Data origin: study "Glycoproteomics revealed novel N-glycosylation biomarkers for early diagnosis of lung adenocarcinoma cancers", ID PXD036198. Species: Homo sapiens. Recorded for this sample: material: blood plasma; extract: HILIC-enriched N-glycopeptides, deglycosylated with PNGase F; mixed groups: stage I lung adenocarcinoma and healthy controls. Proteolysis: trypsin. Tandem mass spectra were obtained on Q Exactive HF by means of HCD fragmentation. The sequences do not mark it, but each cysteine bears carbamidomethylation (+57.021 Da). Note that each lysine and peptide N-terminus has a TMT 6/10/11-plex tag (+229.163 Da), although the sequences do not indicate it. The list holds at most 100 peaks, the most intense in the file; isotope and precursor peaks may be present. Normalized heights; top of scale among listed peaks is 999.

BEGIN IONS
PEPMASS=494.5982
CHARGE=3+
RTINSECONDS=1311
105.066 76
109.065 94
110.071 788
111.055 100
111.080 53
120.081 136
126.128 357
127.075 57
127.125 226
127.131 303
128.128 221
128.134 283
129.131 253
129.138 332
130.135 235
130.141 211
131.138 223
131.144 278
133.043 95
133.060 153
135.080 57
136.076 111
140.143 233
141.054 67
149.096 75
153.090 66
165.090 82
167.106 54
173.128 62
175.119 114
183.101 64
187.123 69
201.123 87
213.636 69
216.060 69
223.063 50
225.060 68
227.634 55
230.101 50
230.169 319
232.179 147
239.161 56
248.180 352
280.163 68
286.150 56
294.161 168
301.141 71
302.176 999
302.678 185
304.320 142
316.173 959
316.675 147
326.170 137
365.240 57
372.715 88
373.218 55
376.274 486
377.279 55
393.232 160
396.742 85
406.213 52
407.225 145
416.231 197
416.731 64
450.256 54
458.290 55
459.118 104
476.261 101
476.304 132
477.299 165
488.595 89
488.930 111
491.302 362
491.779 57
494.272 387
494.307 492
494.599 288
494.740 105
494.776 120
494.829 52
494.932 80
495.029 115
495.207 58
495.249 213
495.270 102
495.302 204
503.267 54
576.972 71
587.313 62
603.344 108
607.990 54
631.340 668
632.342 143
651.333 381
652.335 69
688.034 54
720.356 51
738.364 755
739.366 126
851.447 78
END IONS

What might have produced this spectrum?
YTHLSCDK
Probability: 98%

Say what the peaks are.
110.07 → immonium H
126.13 → reporter
127.13 → reporter
127.13 → reporter
128.13 → reporter
128.13 → reporter
129.13 → reporter
129.14 → reporter
130.14 → reporter
130.14 → reporter
131.14 → reporter
131.14 → reporter
133.04 → immonium C(cam)
136.08 → immonium Y
173.13 → int(LS-CO)
201.12 → int(LS)
230.17 → cleaved tag
316.17 → b3++
316.68 → b3++ M+1
326.17 → y3++
365.24 → a1
372.72 → b4++
373.22 → b4++ M+1
376.27 → y1
377.28 → y1 M+1
393.23 → b1
407.23 → b5-H2O++
416.23 → b5++
416.73 → b5++ M+1
488.60 → p-H2O+++
488.93 → p-H2O+++ M+1
491.30 → y2
494.60 → p+++
603.34 → a3
631.34 → b3
632.34 → b3 M+1
651.33 → y3
652.34 → y3 M+1
720.36 → y4-H2O
738.36 → y4
739.37 → y4 M+1
851.45 → y5